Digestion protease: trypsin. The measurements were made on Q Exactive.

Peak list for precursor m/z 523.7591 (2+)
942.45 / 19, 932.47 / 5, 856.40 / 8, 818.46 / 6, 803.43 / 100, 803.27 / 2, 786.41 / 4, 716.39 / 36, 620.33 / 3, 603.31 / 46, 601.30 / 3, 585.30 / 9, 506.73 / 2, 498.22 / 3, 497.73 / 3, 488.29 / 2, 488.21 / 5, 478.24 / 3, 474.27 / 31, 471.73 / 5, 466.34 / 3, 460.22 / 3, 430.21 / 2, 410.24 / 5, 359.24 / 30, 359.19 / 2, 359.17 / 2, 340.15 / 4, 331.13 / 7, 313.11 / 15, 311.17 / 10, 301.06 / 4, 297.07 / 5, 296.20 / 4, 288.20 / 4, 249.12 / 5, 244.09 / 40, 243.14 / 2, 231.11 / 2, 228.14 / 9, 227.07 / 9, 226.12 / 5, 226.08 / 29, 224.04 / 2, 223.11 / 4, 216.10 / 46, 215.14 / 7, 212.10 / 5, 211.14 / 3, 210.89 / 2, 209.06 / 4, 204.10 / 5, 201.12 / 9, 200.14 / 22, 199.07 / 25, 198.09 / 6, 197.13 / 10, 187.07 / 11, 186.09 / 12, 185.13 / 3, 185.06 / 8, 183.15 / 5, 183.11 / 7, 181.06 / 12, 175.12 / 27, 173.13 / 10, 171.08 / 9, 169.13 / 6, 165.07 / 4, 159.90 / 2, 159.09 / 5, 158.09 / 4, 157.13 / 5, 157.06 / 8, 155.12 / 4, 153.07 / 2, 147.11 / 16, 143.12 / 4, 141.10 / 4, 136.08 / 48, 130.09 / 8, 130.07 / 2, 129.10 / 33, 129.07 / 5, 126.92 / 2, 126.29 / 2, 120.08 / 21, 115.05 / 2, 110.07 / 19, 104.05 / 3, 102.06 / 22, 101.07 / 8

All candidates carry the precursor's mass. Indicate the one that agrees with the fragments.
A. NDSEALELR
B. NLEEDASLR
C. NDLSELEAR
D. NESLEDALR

Answer: D
Matched b and y ion counts: 3 for A, 4 for B, 3 for C and 10 for D.

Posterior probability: 99%
Fragment assignments: 803.43 -> y7+ | 216.10 -> a2+ | 603.31 -> y5+ | 244.09 -> b2+ | 716.39 -> y6+ | 474.27 -> y4+ | 359.24 -> y3+ | 226.08 -> b2-H2O+ | 175.12 -> y1+ | 102.06 -> imm(E) | 313.11 -> b3-H2O+ | 187.07 -> internal DA | 173.13 -> internal SL-CO | 201.12 -> internal SL | 227.07 -> b2-NH3+ | 585.30 -> y5-H2O+ | 331.13 -> b3+ | 183.11 -> internal SL-H2O | 215.14 -> internal LE-CO | 157.13 -> internal AL-CO | 932.47 -> y8+ | 786.41 -> y7-NH3+ | 288.20 -> y2+ | 158.09 -> y1-NH3+ | 185.13 -> internal AL | 243.14 -> internal LE